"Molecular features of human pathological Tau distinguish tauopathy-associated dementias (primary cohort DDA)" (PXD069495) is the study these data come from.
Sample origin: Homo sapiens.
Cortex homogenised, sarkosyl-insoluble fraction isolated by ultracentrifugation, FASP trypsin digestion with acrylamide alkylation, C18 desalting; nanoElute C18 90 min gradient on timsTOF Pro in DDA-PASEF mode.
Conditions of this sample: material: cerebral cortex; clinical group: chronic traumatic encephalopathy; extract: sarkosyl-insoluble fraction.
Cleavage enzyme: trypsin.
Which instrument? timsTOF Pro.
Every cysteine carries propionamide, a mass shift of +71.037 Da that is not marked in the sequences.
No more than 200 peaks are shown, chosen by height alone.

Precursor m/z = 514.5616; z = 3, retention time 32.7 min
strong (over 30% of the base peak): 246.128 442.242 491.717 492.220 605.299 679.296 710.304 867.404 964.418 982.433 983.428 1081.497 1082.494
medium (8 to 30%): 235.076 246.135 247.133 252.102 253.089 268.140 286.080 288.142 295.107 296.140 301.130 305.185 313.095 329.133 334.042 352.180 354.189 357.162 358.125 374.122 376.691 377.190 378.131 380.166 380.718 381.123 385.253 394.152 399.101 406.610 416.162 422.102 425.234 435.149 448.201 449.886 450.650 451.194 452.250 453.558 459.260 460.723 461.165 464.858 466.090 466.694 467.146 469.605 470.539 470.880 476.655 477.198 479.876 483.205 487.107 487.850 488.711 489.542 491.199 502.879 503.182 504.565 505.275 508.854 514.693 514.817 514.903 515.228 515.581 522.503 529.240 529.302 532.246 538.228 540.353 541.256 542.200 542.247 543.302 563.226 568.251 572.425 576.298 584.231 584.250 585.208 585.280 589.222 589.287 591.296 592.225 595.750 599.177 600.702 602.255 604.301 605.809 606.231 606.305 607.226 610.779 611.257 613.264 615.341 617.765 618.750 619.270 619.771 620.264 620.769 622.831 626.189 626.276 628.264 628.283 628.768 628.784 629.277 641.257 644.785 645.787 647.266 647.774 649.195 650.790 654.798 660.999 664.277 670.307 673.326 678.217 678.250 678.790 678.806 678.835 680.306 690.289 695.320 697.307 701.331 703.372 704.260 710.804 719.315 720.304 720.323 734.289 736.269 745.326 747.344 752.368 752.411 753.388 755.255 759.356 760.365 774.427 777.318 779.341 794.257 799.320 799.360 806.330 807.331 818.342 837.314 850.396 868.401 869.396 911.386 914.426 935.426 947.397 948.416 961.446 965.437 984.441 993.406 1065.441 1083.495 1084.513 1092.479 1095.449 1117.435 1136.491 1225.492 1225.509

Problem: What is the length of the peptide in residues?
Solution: 13 residues long.

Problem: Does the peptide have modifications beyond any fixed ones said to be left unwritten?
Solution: No modifications to list.

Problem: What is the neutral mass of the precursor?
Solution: M = (m/z − 1.00728) × 3 = 1540.663 Da.

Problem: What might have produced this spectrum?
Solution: NATCVDDFYHGTK
Confidence: 0.99

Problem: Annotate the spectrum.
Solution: y3 = 305.19; y6++ = 376.69; y6++ iso1 = 377.19; DDF internal = 378.13; y4 = 442.24; FYH internal = 448.20; VDDF internal = 477.20; y8-NH3++ = 483.21; y8++ = 491.72; y8++ iso1 = 492.22; y9-H2O++ = 532.25; y9++ = 541.26; b5-H2O = 542.25; DFYH internal = 563.23; y5 = 605.30; y5 iso1 = 606.31; y10-H2O++ = 619.27; y10-NH3++ = 619.77; y10++ = 628.28; y10++ iso1 = 628.78; b11++ = 647.77; y11++ = 678.81; y6 = 752.37; y7 = 867.40; y7 iso1 = 868.40; y8-H2O = 964.42; y8 = 982.43; y9 = 1081.50; y9 iso1 = 1082.49; y9 iso2 = 1083.50

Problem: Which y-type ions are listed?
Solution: y3, y4, y5, y6, y7, y8, y9, y10 and y11.